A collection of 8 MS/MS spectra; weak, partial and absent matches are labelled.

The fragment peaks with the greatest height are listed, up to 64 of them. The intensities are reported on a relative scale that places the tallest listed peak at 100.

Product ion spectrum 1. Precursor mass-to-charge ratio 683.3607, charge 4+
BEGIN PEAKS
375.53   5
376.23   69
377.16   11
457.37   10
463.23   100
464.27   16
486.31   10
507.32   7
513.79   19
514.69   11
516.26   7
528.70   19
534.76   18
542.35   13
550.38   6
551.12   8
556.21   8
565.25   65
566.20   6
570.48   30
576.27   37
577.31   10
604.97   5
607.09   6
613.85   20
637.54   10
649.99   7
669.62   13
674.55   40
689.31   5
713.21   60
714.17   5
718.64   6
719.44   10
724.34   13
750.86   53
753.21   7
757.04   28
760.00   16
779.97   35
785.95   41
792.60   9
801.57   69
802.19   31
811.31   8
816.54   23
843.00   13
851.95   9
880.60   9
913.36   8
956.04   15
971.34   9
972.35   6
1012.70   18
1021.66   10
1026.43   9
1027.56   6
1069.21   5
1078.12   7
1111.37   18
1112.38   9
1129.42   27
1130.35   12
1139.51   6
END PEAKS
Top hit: [+229.1629]-TWT[+79.9663]LC[+57.0215]GTPEYLAPEIILSK[+229.1629] (confidence 0.70) or [+229.1629]-T[+79.9663]WTLC[+57.0215]GTPEYLAPEIILSK[+229.1629] (confidence 0.20) or [+229.1629]-TWTLC[+57.0215]GT[+79.9663]PEYLAPEIILSK[+229.1629] (confidence 0.10)
Identified fragments for the leading candidate:
463.23 → y2
801.57 → y12^2
376.23 → y1
750.86 → b10-18^2
576.27 → y3
1129.42 → b7
816.54 → b11^2
1111.37 → b7-18
760.00 → b10^2
464.27 → y2 M+1
956.04 → b14-18^2
843.00 → b12-18^2 or y13-18^2
1130.35 → b7 M+1
377.16 → y1 M+1
486.31 → b5^2
1021.66 → b15^2
577.31 → y3 M+1
880.60 → y14^2
971.34 → b5
1112.38 → b7-18 M+1
792.60 → y12-18^2
851.95 → y13^2 or b12^2
811.31 → b4
1078.12 → b16^2
550.38 → y8^2
607.09 → y9^2
689.31 → y4

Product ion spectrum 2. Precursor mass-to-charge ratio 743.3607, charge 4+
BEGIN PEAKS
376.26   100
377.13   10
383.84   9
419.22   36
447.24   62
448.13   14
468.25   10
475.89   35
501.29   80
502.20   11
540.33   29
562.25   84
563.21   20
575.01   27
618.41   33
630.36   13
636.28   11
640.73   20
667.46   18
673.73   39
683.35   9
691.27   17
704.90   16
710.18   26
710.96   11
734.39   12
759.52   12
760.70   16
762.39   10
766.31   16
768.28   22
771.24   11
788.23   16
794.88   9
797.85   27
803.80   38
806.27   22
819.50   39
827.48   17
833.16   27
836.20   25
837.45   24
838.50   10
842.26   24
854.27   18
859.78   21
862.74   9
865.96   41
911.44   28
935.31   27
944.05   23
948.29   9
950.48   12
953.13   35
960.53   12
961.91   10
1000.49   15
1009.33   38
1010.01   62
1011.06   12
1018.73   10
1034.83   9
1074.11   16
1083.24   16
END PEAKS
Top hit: [+229.1629]-GTLPPAALES[+79.9663]SDSANTTIEDEDAK[+229.1629] (confidence 0.45) or [+229.1629]-GTLPPAALESS[+79.9663]DSANTTIEDEDAK[+229.1629] (confidence 0.40) or [+229.1629]-GTLPPAALESSDS[+79.9663]ANTTIEDEDAK[+229.1629] (confidence 0.10)
Identified fragments for the leading candidate:
376.26 → y1
562.25 → y3
501.29 → b3
447.24 → y2
819.50 → y13^2
803.80 → b14^2
1009.33 → b18-18^2
953.13 → b17-18^2
475.89 → b8^2
911.44 → b16^2
935.31 → y6
806.27 → y5
768.28 → b13^2
563.21 → y3 M+1
691.27 → y4
766.31 → b6
1083.24 → b19^2
1074.11 → b19-18^2
448.13 → y2 M+1
950.48 → b8
502.20 → b3 M+1
961.91 → b17^2 or y16-98^2
1018.73 → b18^2 or y17-98^2
377.13 → y1 M+1

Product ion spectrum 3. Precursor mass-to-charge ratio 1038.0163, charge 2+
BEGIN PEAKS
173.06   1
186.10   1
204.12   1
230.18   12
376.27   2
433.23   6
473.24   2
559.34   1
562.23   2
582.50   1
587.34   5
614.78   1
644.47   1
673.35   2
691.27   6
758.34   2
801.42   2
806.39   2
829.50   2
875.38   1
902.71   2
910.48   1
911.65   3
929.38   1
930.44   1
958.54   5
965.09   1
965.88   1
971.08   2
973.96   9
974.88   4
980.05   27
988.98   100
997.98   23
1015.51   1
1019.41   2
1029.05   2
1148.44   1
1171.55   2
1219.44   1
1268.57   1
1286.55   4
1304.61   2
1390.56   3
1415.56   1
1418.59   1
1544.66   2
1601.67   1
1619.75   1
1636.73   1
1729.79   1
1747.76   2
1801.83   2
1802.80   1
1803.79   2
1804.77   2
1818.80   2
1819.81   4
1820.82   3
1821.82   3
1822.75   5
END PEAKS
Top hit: [+229.1629]-K[+229.1629]GNAEGSS[+79.9663]DEEGK[+229.1629] (confidence 0.70) or [+229.1629]-K[+229.1629]GNAEGS[+79.9663]SDEEGK[+229.1629] (confidence 0.30)
From protein: Hepatoma-derived growth factor (HDGF, P51858)
Identified fragments for the leading candidate:
988.98 → precursor-98^2
433.23 → y2
691.27 → y4
958.54 → b5
587.34 → b1
1286.55 → b9-98
1390.56 → y12-98
376.27 → y1
1019.41 → y8-98
562.23 → y3
673.35 → y4-18
829.50 → b4
806.39 → y5
1544.66 → b11-98
1171.55 → b8-98
875.38 → y6-98
1015.51 → b6
1415.56 → b10-98
1601.67 → b12-98
1148.44 → y9-98
1219.44 → y10-98

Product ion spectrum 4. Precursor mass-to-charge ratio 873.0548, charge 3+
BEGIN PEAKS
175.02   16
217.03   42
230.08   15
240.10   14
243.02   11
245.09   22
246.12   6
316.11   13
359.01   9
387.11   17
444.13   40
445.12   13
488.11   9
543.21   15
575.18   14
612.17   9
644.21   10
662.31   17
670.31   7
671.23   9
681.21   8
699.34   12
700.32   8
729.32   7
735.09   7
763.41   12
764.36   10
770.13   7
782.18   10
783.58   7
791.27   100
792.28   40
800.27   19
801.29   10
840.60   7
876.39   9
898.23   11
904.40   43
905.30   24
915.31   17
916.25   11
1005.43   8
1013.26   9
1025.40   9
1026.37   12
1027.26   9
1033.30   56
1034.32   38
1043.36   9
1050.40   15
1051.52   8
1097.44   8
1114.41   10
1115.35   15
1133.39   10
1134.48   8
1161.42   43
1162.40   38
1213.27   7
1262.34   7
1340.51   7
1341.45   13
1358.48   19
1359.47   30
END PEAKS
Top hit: [+229.1629]-EESSELEQPFAQDTSS[+79.9663]VGPDR (confidence 0.70) or [+229.1629]-EESSELEQPFAQDTS[+79.9663]SVGPDR (confidence 0.20)
Identified fragments for the leading candidate:
791.27 → b5
1033.30 → b7
1161.42 → b8
904.40 → b6
444.13 → y4
792.28 → b5 M+1
1034.32 → b7 M+1
1162.40 → b8 M+1
1359.47 → y12
905.30 → b6 M+1
800.27 → y8-98
915.31 → y9-98
662.31 → b4
387.11 → y3
175.02 → y1
543.21 → y5
575.18 → b3
445.12 → y4 M+1
1341.45 → y12-18
699.34 → y7-98
898.23 → y8
916.25 → y9-98 M+1
644.21 → b4-18
801.29 → y8-98 M+1
1114.41 → y11-98
488.11 → b2
671.23 → y12-18^2
359.01 → b1
876.39 → a6
1013.26 → y9
612.17 → y6-98
1043.36 → y10-98
1005.43 → a7
840.60 → precursor-98^3

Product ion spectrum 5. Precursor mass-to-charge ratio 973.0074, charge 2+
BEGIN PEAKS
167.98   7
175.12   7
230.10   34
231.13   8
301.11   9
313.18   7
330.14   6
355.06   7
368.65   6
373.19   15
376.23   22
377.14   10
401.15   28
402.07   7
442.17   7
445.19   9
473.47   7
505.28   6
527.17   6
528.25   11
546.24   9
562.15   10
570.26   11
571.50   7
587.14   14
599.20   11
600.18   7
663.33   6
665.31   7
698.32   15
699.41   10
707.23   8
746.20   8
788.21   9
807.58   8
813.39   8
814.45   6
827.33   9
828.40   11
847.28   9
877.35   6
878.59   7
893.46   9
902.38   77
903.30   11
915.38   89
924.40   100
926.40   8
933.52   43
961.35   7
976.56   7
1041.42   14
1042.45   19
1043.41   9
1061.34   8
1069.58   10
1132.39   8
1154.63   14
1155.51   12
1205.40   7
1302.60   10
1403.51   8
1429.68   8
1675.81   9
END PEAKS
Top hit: [+229.1629]-GNPTVEVDLFTS[+79.9663]K[+229.1629] (confidence 0.85) or [+229.1629]-GNPTVEVDLFT[+79.9663]SK[+229.1629] (confidence 0.15)
Formula: C78[13C]8H140N17[15N]2O29P; Bond coverage: 8 of 12; From protein: Alpha-enolase (ENO1, P06733)
Identified fragments for the leading candidate:
924.40 → precursor-98^2
401.15 → b2
376.23 → y1
698.32 → b5
373.19 → a2
1041.42 → b8
1154.63 → b9
1155.51 → b9 M+1
599.20 → b4
827.33 → b6
445.19 → y2-98
546.24 → y3-98
926.40 → b7
1429.68 → y10-18
402.07 → b2 M+1

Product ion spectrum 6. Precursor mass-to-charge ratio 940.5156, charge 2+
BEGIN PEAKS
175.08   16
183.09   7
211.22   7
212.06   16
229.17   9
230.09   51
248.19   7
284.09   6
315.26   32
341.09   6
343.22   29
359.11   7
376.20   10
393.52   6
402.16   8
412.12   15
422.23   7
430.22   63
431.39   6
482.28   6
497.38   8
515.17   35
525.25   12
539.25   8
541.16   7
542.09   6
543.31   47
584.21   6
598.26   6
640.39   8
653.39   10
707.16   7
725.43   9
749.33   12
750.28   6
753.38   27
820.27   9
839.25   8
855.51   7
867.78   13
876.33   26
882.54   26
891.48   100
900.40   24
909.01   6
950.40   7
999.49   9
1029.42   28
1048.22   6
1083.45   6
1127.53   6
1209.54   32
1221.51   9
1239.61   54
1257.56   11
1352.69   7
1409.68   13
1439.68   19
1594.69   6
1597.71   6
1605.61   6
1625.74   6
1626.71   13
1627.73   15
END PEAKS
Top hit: [+229.1629]-ISLPLPNFSS[+79.9663]LNLR (confidence 0.85) or [+229.1629]-ISLPLPNFS[+79.9663]SLNLR (confidence 0.15)
Formula: C80[13C]4H140N20[15N]O25P; Bond coverage: 7 of 13; From protein: Vimentin (VIM, P08670)
Identified fragments for the leading candidate:
891.48 → precursor-98^2
430.22 → b2
1239.61 → y11-98
543.31 → b3
315.26 → a1
343.22 → b1
1029.42 → y9-98
753.38 → b5
1439.68 → y13-98
175.08 → y1
412.12 → b2-18
525.25 → b3-18
725.43 → a5
497.38 → y4-18
402.16 → y3
640.39 → b4
1352.69 → y12-98
431.39 → b2 M+1
1127.53 → y9
584.21 → y5-98

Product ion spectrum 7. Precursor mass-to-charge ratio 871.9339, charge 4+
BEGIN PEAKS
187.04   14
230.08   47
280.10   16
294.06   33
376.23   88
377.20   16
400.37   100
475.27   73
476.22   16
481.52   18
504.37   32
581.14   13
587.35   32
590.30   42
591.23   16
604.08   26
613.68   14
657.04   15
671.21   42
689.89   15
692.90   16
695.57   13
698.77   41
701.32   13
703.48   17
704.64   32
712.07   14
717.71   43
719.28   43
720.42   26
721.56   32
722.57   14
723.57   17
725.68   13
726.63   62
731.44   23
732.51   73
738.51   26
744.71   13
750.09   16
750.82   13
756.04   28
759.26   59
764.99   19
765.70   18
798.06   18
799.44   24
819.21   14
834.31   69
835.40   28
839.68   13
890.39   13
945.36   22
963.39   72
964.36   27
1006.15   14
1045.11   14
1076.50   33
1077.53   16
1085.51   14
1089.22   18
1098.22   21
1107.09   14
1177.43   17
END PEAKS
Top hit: [+229.1629]-K[+229.1629]PDGVK[+229.1629]ESTES[+79.9663]S[+79.9663]NTTIEDEDVK[+229.1629] (confidence 0.20) or [+229.1629]-K[+229.1629]PDGVK[+229.1629]ES[+79.9663]TES[+79.9663]SNTTIEDEDVK[+229.1629] (confidence 0.15) or [+229.1629]-K[+229.1629]PDGVK[+229.1629]ES[+79.9663]TESS[+79.9663]NTTIEDEDVK[+229.1629] (confidence 0.10) or [+229.1629]-K[+229.1629]PDGVK[+229.1629]EST[+79.9663]ES[+79.9663]SNTTIEDEDVK[+229.1629] (confidence 0.05)
Identified fragments for the leading candidate:
400.37 → b3^2
376.23 → y1
475.27 → y2
963.39 → y6
834.31 → y5
719.28 → y4
590.30 → y3
1076.50 → y7
294.06 → b1^2
587.35 → b1
721.56 → b7^2
835.40 → y5 M+1
964.36 → y6 M+1
799.44 → b3
731.44 → y11-98^2
945.36 → y6-18
764.99 → b8^2
1177.43 → y8
476.22 → y2 M+1
591.23 → y3 M+1
1077.53 → y7 M+1
377.20 → y1 M+1
657.04 → b6^2
701.32 → y4-18

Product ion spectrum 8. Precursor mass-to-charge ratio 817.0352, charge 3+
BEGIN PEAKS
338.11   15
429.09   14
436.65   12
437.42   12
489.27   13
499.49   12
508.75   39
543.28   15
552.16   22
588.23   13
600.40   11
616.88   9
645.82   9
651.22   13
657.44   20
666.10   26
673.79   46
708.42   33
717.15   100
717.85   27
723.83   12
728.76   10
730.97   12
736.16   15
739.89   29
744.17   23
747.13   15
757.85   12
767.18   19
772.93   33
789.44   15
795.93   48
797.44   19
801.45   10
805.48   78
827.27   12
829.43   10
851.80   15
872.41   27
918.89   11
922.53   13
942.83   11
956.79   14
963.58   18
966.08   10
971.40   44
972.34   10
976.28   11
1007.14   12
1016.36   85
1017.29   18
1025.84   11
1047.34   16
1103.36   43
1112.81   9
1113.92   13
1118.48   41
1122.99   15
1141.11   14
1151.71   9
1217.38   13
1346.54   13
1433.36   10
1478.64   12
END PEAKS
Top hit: [+229.1629]-SS[+79.9663]FLQVFNNSPDESSYYR (confidence 0.70) or [+229.1629]-S[+79.9663]SFLQVFNNSPDESSYYR (confidence 0.30)
From protein: Protein transport protein Sec23A (SEC23A, Q15436)
Identified fragments for the leading candidate:
717.15 → b10^2 or b11-98^2
1016.36 → y8
673.79 → b9^2
971.40 → b6
1103.36 → y9
1118.48 → b7
508.75 → y8^2
708.42 → b10-18^2
739.89 → y12^2
872.41 → b5
666.10 → y11^2
744.17 → b4
552.16 → y9^2
1017.29 → y8 M+1
789.44 → y13^2
338.11 → y2
543.28 → y9-18^2
1346.54 → b9
1217.38 → y10
588.23 → y4
922.53 → b14-18^2
1478.64 → y12
966.08 → b15-18^2
972.34 → b6 M+1

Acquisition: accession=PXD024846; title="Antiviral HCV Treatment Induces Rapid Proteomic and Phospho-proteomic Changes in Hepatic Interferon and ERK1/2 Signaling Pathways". Sample organism: Homo sapiens. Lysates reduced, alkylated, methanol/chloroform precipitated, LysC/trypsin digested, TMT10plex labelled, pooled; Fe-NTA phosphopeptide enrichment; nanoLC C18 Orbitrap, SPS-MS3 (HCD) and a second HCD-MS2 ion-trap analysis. What were the spectra measured on? Orbitrap Fusion. Fragment tolerance: 0.5 m/z.